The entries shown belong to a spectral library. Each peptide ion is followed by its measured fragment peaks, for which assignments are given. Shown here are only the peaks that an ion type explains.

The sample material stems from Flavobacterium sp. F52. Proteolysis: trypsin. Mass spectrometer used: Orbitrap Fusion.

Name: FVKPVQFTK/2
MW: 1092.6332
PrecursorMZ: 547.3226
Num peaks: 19
219.1503 4 a2
325.1870 9 internal-PVQ
360.2033 3 y6++
377.1805 3 internal-QFT
395.2286 4 y3
415.7432 5 y7-NH3++
424.2546 22 y7++
472.2551 7 internal-PVQF
505.2747 2 y4-H2O
506.2600 4 y4-NH3
523.2839 7 y4
538.3087 3 precursor-H2O++
573.3029 3 internal-PVQFT
622.3533 7 y5
699.4160 4 b6
701.3989 10 y6-H2O
719.4047 100 y6
829.4908 6 y7-H2O
847.5018 40 y7
Conf.: confident, 99%

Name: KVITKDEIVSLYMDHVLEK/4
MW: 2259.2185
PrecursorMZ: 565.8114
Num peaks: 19
211.1449 29 b2-NH3
258.1494 32 y2-H2O
464.2784 32 b8++
488.3044 43 y4
517.7522 65 y8++
557.3200 48 b10++
561.5516 65 precursor-NH3++++
561.8021 97 precursor-NH3++++ isotope
574.2925 46 y9++
617.8093 72 y10++
618.3107 78 y10++ isotope
625.3625 49 y5
667.3425 64 y11++
678.3629 39 y17+++
723.3779 33 y6-NH3
740.3901 65 y6
814.4601 34 b7
871.4349 100 y7
1034.4891 42 y8
Conf.: confident, 99%

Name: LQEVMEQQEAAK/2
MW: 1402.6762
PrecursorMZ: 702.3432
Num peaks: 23
225.1246 9 b2-NH3
242.1511 27 b2
258.1078 11 internal-QE
289.1920 5 y3
354.1661 7 b3-NH3
357.1791 8 internal-QEV
371.1914 87 b3
418.2304 14 y4
452.2558 7 b4-H2O
470.2596 22 b4
529.2608 6 y5-NH3
546.2860 21 y5
636.7943 24 y11-H2O++
637.2991 28 y11-NH3++
645.8037 14 y11++
657.3303 6 y6-NH3
674.3485 28 y6
693.8267 8 precursor-NH3++
786.3643 7 y7-NH3
803.3857 86 y7
934.4266 100 y8
1033.4974 45 y9
1162.5387 76 y10
Conf.: confident, 99%

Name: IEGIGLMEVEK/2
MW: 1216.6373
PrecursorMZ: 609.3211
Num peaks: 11
243.1342 8 b2
300.1556 26 b3
488.2551 8 y9++
504.2647 17 y4
600.3165 10 precursor-H2O++
635.2982 10 y5
805.4094 100 y7
918.4984 14 y8
975.5152 88 y9
1086.5482 8 y10-H2O
1104.5657 15 y10
Conf.: confident, 99%

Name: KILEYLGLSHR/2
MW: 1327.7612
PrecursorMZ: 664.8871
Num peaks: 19
337.2595 31 b3-H2O
355.2732 24 b3
466.2973 14 b4-H2O
519.2817 15 internal-ILEY
544.2941 37 y9++
569.3124 84 y5
600.8399 13 y10++
601.3453 14 y10++ isotope
619.3798 11 a5
647.3745 12 b5
656.3772 42 precursor-NH3++
682.3971 100 y6
732.4583 15 a6
760.4579 19 b6
845.4617 81 y7
930.5678 9 b8
974.5009 95 y8
1087.5846 93 y9
1200.6671 14 y10
Conf.: confident, 99%